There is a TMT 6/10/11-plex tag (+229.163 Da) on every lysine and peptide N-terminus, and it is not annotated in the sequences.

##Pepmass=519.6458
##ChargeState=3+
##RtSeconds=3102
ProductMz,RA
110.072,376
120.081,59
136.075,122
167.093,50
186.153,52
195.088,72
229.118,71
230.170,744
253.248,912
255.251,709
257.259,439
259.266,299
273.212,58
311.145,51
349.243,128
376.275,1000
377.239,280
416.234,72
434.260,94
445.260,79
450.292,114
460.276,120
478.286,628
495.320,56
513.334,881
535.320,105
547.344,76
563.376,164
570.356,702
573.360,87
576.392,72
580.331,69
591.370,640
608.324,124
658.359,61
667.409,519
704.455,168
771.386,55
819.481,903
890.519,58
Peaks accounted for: 376.275 y1+, 513.334 y2+, 570.356 y3+, 667.409 y4+, 377.239 b1+, 478.286 b2+, 591.370 b3+, 704.455 b4+, 819.481 b5+, 890.519 b6+, 460.276 b2-H2O+, 573.360 b3-H2O+, 349.243 a1+, 450.292 a2+, 563.376 a3+, 167.093 internal GH-CO, 195.088 internal GH, 229.118 internal LD, 110.072 immonium H, 120.081 immonium F, 230.170 whole tag
First choice: FTILDAPGHK - 0.99
Modifications: only the fixed ones
Monoisotopic mass: 1555.9128 Da
Mass error: +1.8 ppm
Bonds covered: 9 of 9
Precursor neutral mass: 1555.916 Da
Stretches of unproven order: none

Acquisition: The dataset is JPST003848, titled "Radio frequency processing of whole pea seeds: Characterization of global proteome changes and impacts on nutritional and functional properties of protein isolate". Origin (species): Lathyrus oleraceus subsp. oleraceus. Digestion: trypsin. Source instrument: Q Exactive.